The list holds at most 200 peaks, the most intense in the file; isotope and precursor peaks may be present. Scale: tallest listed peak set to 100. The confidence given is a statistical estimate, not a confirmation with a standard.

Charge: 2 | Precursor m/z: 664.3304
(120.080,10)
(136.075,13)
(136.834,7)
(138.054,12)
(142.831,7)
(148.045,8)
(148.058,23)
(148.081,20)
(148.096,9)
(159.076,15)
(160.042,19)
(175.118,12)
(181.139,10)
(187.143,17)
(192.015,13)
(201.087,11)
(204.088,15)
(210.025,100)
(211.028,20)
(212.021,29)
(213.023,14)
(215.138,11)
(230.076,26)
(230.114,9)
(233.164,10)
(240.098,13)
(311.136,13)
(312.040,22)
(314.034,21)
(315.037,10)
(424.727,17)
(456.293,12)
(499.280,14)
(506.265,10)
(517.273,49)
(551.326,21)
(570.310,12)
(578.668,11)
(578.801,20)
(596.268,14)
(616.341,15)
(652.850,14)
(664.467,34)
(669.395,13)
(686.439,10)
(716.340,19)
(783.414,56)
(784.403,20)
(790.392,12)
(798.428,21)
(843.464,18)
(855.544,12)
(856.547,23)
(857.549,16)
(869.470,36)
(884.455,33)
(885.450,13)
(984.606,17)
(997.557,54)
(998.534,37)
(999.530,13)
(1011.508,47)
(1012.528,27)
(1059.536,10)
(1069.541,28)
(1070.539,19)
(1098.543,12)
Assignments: 159.076 b2+; 230.114 b3+; 506.265 y9++; 716.340 y6+; 1011.508 y9+; 1098.543 y10+
Candidate: SAASPVVSSMPER(+10) (0.35)

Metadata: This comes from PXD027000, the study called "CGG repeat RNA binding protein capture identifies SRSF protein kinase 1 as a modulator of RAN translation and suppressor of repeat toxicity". The biological material was derived from Homo sapiens. Recorded for this sample: strain: HEK293T; material: cells; extract: FLAG pull-down of PP7-tagged RNA. The protease here was trypsin. MS instrument: Orbitrap Fusion | fragmentation: HCD.